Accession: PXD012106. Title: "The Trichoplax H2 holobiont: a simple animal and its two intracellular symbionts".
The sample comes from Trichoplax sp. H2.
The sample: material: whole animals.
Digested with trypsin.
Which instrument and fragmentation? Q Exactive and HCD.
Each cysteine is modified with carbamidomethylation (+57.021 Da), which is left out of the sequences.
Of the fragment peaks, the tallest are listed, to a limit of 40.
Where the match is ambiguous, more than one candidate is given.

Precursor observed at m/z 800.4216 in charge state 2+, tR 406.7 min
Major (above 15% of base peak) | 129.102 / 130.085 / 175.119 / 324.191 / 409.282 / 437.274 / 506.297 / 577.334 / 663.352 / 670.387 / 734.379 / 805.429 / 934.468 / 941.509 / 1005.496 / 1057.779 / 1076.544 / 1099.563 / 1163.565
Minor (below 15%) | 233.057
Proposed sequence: [-17.0265]-QIVISAAEAAEM[+15.9949]VLR (99%)
Mods: cyclisation to pyroglutamate on the N-terminus and oxidation on M12; Monoisotopic mass: 1598.8338 Da; Explained intensity: 83%; Backbone bonds with an ion: 9 of 14; From protein: T-complex protein 1 subunit beta (TRIADDRAFT_61824, B3SC24); Stretches of unproven order: Q1-V3, E11-L14
Interpreted peaks: 175.12 [y1+], 324.19 [b3+], 409.28 [a4+], 437.27 [b4+], 506.30 [b5-H2O+], 577.33 [b6-H2O+], 663.35 [y5+], 670.39 [y6-CH4SO+], 734.38 [y6+], 805.43 [y7+], 934.47 [y8+], 941.51 [y9-CH4SO+], 1005.50 [y9+], 1076.54 [y10+], 1163.57 [y11+]